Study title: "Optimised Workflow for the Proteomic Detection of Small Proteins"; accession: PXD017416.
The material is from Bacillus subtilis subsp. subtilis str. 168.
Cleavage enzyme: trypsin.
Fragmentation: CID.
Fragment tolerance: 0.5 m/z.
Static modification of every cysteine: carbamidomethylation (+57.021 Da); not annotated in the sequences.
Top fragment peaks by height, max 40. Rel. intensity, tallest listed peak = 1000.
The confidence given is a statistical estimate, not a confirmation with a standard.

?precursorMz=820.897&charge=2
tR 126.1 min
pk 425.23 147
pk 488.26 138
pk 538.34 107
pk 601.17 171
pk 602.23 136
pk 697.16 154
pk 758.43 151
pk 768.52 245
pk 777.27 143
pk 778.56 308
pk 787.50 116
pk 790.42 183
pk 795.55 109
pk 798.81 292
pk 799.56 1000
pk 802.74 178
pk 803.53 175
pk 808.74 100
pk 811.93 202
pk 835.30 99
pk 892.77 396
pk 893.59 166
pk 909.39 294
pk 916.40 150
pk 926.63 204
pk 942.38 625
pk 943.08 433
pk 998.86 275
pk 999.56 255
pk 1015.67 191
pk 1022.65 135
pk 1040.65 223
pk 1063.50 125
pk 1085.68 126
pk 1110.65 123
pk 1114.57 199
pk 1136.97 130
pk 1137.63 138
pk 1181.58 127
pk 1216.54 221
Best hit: [+43.0058]-ESLDIMNGTVIDYK
Est. probability: 40%
Precursor neutral mass: 1639.779 Da
Assigned peaks: y8 = 909.39; y9 = 1040.65; b11 = 1216.54; precursor-18(2+) = 811.93; b5 = 601.17; y3 = 425.23; b4 = 488.26; y7 = 795.55; y4 = 538.34